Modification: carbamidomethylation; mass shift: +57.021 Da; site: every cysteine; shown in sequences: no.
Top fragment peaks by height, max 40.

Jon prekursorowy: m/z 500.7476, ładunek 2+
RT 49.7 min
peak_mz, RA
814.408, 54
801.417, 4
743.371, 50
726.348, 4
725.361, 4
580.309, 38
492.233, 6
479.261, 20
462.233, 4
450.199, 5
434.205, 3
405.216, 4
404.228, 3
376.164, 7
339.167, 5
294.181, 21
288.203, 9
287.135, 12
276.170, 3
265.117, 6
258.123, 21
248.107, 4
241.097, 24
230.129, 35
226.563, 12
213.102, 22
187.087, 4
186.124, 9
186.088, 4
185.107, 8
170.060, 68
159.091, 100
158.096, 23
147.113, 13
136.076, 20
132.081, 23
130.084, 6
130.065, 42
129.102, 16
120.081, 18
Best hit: WAYTGQFK
Estimated confidence: high, 99%
Other contenders: none found
PTMs: none
Theoretical neutral mass: 999.4814 Da
Precursor error: -0.8 ppm
Cleavages seen: 6 of 7
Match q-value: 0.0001
Order not shown by the fragments: G5-Q6
Ions assigned: 120.081 -> immonium F, 129.102 -> y1-H2O, 130.084 -> y1-NH3, 136.076 -> immonium Y, 147.113 -> y1, 159.091 -> immonium W, 186.088 -> int(GQ), 230.129 -> a2, 258.123 -> b2, 265.117 -> int(YT), 276.170 -> y2-H2O, 287.135 -> int(TGQ), 294.181 -> y2, 404.228 -> y3-H2O, 405.216 -> y3-NH3, 434.205 -> int(TGQF), 450.199 -> int(YTGQ), 462.233 -> y4-NH3, 479.261 -> y4, 492.233 -> prec-NH3^2, 580.309 -> y5, 725.361 -> y6-H2O, 726.348 -> y6-NH3, 743.371 -> y6, 814.408 -> y7

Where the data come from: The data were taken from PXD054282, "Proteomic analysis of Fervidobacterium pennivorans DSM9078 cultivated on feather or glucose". Material from Fervidobacterium pennivorans DSM 9078 was analysed. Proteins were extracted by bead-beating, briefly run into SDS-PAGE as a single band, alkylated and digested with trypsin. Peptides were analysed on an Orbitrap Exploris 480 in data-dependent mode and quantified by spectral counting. Recorded for this sample: strain: DSM 9078; genome: CP003260. Digest: trypsin. The mass spectrometer was Orbitrap Exploris 480.